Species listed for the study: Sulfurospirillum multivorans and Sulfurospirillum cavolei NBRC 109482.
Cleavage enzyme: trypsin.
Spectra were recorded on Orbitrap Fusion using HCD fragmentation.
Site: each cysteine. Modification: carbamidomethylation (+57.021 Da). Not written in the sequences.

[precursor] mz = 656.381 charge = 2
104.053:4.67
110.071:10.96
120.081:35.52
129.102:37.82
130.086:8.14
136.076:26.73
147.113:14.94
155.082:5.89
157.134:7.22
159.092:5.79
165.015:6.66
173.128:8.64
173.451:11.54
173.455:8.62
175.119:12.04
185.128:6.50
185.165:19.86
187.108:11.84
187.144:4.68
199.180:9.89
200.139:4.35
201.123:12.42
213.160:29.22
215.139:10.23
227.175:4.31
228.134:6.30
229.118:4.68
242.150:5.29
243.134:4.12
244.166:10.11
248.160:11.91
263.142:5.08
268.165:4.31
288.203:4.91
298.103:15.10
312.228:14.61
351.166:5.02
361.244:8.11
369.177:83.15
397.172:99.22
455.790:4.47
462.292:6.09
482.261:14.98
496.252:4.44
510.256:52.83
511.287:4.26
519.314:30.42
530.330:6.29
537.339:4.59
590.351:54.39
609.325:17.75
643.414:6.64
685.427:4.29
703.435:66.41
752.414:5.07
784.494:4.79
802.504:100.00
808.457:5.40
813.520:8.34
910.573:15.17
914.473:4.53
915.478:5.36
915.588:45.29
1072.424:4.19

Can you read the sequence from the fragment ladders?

Precursor m/z 656.381 at 2+ works out to 1310.747 Da neutral mass.

The y series is read from the C-terminus and starts from water plus a proton (19.018):
y1 147.113: +128.095 = K
y2 248.160: +101.047 = T
y3 361.244: +113.084 = L/I
y4 462.292: +101.048 = T
y5 519.314: +57.022 = G
y6 590.351: +71.037 = A
y7 703.435: +113.084 = L/I
y8 802.504: +99.069 = V
y9 915.588: +113.084 = L/I
Gap between the last y ion and the whole peptide (MH+): 396.17 = a stretch that the mass alone does not identify

b series from the N-terminal end, starting value H+ (1.007):
b(n) 298.103: +297.096 = maybe C(+57.02) + H; order not shown
b(n) 397.172: +99.069 = V
b(n) 510.256: +113.084 = L/I
b(n) 609.325: +99.069 = V

Partial sequence: [297.096]VLVLAGTLTK. I and L are not distinguished.

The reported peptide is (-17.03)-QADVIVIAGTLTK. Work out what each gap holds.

297.096 = (-17.03)-QAD (calculated 297.096)
Total: 1310.745 Da calculated, 1310.747 Da from the precursor.

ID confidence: near certain
Assigned peaks: 147.113 -> y1, 248.160 -> y2, 361.244 -> y3, 462.292 -> y4, 519.314 -> y5, 590.351 -> y6, 703.435 -> y7, 802.504 -> y8, 915.588 -> y9, 298.103 -> b3, 397.172 -> b4, 510.256 -> b5, 609.325 -> b6, 129.102 -> y1-H2O, 130.086 -> y1-NH3, 685.427 -> y7-H2O, 784.494 -> y8-H2O, 155.082 -> a2, 369.177 -> a4, 482.261 -> a5, 157.134 -> internal IA-CO, 185.128 -> internal IA, 185.165 -> internal VI-CO, 187.144 -> internal TL-CO, 213.160 -> internal VI, 215.139 -> internal TL, 242.150 -> internal IAG, 312.228 -> internal VIV